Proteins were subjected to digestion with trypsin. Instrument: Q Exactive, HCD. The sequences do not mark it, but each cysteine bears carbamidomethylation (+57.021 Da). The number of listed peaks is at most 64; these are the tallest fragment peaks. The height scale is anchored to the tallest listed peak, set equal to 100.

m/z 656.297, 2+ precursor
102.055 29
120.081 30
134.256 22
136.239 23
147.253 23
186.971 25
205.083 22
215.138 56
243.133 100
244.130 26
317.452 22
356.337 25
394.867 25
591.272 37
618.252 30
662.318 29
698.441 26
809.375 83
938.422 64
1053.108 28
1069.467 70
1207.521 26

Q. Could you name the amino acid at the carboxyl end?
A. Arginine, R.

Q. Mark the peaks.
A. y5 (591.272) | y6 (662.318) | y7 (809.375) | y8 (938.422) | y9 (1069.467) | b2 (243.133) | a2 (215.138) | Imm-E (102.055) | Imm-F (120.081)

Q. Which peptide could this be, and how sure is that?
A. LEMEFAAETDR (99%)